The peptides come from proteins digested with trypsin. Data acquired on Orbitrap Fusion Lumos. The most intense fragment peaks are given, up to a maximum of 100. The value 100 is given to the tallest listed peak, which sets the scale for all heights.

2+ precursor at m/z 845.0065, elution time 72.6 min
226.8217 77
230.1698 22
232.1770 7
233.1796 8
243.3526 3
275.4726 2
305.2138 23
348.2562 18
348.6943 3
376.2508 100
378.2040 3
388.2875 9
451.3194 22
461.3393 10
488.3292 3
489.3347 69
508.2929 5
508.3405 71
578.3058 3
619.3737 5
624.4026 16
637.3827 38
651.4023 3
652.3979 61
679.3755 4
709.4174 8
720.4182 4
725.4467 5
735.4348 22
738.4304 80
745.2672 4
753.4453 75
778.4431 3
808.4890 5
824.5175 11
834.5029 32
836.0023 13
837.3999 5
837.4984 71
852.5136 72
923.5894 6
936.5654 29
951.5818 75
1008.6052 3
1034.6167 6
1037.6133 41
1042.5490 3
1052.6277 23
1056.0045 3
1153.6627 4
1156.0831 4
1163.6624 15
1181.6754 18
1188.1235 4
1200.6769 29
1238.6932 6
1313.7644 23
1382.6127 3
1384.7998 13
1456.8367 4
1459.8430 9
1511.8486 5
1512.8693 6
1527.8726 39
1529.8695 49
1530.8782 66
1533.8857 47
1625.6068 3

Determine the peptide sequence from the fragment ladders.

Precursor m/z 845.0065 at 2+ works out to 1687.998 Da neutral mass.

y ladder as read from the C-terminus, with water plus a proton (19.018) as the base:
y1 451.3194: +432.3016 = K(+304.21)
y2 508.3405: +57.0211 = G
y3 637.3827: +129.0422 = E
y4 738.4304: +101.0477 = T
y5 837.4984: +99.0680 = V
y6 936.5654: +99.0670 = V
y7 1037.6133: +101.0479 = T
y8 1200.6769: +163.0636 = Y
y9 1313.7644: +113.0875 = L/I
Final y -> MH+: 375.24 = A with the terminal +304.21

b-ion ladder, read starting at the N-terminus, from a single proton (1.007):
b1 376.2508: +375.2435 = A with the terminal +304.21
b2 489.3347: +113.0839 = L/I
b3 652.3979: +163.0632 = Y
b4 753.4453: +101.0474 = T
b5 852.5136: +99.0683 = V
b6 951.5818: +99.0682 = V
b7 1052.6277: +101.0459 = T
b8 1181.6754: +129.0477 = E
b9 1238.6932: +57.0178 = G
Last b ion to MH+ minus water: 432.30 = K(+304.21)

The peptide (tmtpro)-ALYTVVTEGK(tmtpro) is the match, with a theoretical mass of 1688.001 Da. These steps cannot tell L from I.

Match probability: 99%
Assignments: 451.32 (y(1)) | 508.34 (y(2)) | 637.38 (y(3)) | 738.43 (y(4)) | 837.50 (y(5)) | 936.57 (y(6)) | 1037.61 (y(7)) | 1200.68 (y(8)) | 1313.76 (y(9)) | 376.25 (b(1)) | 489.33 (b(2)) | 652.40 (b(3)) | 753.45 (b(4)) | 852.51 (b(5)) | 951.58 (b(6)) | 1052.63 (b(7)) | 1181.68 (b(8)) | 1238.69 (b(9)) | 619.37 (y(3)-18) | 720.42 (y(4)-18) | 735.43 (b(4)-18) | 834.50 (b(5)-18) | 1034.62 (b(7)-18) | 1163.66 (b(8)-18) | 348.26 (a(1)) | 461.34 (a(2)) | 624.40 (a(3)) | 725.45 (a(4)) | 824.52 (a(5)) | 923.59 (a(6)) | 836.00 (precursor-18^2+) | 378.20 (int LYT) | 305.21 (whole tag)